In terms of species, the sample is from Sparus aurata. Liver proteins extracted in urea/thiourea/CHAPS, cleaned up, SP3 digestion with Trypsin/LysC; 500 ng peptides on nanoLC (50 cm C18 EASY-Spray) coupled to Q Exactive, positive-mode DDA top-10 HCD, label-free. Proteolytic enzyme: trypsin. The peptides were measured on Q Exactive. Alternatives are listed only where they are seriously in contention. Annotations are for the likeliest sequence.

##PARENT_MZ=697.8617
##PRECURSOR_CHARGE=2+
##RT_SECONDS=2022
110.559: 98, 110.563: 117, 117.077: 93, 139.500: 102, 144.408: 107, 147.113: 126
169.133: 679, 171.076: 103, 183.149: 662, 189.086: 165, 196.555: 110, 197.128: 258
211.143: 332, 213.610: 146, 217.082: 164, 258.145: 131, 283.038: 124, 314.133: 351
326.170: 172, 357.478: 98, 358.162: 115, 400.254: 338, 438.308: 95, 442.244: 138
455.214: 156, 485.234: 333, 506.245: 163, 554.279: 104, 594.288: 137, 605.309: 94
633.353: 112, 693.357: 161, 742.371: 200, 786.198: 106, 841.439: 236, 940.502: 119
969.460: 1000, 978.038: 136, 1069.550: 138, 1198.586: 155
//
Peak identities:
y1 +K: 147.113
y4 +TEE: 506.245
y5 +V: 605.309
y6 +H: 742.371
y7 +V: 841.439
y8 +V: 940.502
y9 +E: 1069.550
y10 +E: 1198.586
b2 +PV: 197.128
b3 +E: 326.170
b4 +E: 455.214
b5 +V: 554.279
y2-H2O: 258.145
a2: 169.133
VEE internal: 358.162
Shortlist:
  PVEEVVHVTEEK	secure
Mods: none | Calculated monoisotopic mass: 1393.7089 Da | Mass error: -0.0 ppm | Matched intensity: 35% | Bond coverage: 8 of 11 | From protein: Staphylococcal nuclease domain-containing protein (SND1, A0A671Z3A8) | Position in protein: 666-677 | Protein's organism: Sparus aurata